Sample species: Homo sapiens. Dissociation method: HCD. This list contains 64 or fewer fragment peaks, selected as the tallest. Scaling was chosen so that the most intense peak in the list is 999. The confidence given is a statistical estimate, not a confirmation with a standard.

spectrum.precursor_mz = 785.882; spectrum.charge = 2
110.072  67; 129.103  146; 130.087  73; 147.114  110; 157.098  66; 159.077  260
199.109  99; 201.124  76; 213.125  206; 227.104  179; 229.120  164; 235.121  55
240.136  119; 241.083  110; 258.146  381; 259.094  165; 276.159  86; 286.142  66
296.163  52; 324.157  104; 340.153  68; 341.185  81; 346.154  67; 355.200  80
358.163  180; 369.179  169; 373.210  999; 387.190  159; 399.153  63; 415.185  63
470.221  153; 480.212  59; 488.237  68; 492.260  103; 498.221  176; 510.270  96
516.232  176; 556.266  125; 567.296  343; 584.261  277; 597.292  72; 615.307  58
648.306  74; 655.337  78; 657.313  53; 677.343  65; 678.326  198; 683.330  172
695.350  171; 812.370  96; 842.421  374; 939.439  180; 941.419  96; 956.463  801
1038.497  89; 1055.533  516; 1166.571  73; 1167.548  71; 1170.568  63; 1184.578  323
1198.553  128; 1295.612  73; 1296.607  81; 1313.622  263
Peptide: TGVEEVNFQGHPEK (prob. 99%)
Elemental formula: C68H103N19O24 | Calculated mass: 1569.7423 Da | Bonds covered: 12 of 13 | Source protein: Calpain-8 (CAPN8, A6NHC0) | Residues: 267-280 | Organism: Homo sapiens | Precursor neutral mass: 1569.749 Da | Residues the ladder does not order: T1-G2
Explained peaks:
110.07  imm(H)
129.10  y(1)-18
130.09  y(1)-17
147.11  y(1)
157.10  int. GV
159.08  b(2)
199.11  int. PE-28
201.12  int. VE-28
227.10  int. PE
229.12  int. VE
235.12  int. HP
240.14  b(3)-18
241.08  int. EE-18
258.15  b(3)
259.09  int. EE
276.16  y(2)
286.14  int. GVE
340.15  int. VEE-18
355.20  y(3)-18
358.16  int. VEE
369.18  b(4)-18
373.21  y(3)
387.19  b(4)
415.19  int. GVEE
470.22  y(8)-17^2+
488.24  a(5)
492.26  y(4)-18
498.22  b(5)-18
510.27  y(4)
516.23  b(5)
567.30  y(5)
597.29  b(6)-18
615.31  b(6)
648.31  b(12)^2+
657.31  y(11)^2+
677.34  y(6)-18
678.33  y(6)-17
695.35  y(6)
842.42  y(7)
939.44  y(8)-17
956.46  y(8)
1038.50  y(9)-17
1055.53  y(9)
1166.57  y(10)-18
1167.55  y(10)-17
1170.57  a(11)
1184.58  y(10)
1198.55  b(11)
1295.61  b(12)
1296.61  b(12) isotope
1313.62  y(11)